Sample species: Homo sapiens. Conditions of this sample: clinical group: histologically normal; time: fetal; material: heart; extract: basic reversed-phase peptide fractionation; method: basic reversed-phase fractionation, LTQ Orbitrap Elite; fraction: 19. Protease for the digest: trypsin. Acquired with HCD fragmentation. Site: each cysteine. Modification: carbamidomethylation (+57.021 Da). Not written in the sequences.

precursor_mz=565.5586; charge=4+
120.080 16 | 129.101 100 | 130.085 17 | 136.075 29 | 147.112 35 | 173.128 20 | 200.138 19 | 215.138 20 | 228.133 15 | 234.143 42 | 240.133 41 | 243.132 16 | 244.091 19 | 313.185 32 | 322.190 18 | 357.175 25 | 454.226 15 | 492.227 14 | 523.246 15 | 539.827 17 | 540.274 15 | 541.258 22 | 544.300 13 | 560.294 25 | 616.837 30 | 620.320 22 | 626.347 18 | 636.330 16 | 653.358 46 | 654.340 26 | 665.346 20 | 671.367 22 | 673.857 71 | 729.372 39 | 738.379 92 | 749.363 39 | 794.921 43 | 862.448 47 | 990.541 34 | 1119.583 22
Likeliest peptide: QKVDSLLENLEKIEKEQ(+0.98)SK, probability 0.99
Mods: deamidation on Q17; Formula: C97H167N25O36; Precursor mass error: +2.1 ppm; Share of listed intensity explained: 85%; Backbone bonds with an ion: 12 of 18; Residues the ladder does not order: Q1-L6, E16-Q17
Peak identities: b2-H2O^2 = 120.080, y1-H2O = 129.101, y1-NH3 = 130.085, y1 = 147.112, int. NL-CO = 200.138, int. LE-CO = 215.138, int. NL = 228.133, y2 = 234.143, b2-NH3 = 240.133, int. LE = 243.132, int. EN = 244.091, int. LEN = 357.175, b4-NH3 = 454.226, y4 = 492.227, b5-H2O = 540.274, b5-NH3 = 541.258, y9^2 = 560.294, y10^2 = 616.837, y5 = 620.320, b6-H2O = 653.358, b6-NH3 = 654.340, y11-NH3^2 = 665.346, b6 = 671.367, y11^2 = 673.857, y12-H2O^2 = 729.372, y12^2 = 738.379, y6 = 749.363, y13^2 = 794.921, y7 = 862.448, y8 = 990.541, y9 = 1119.583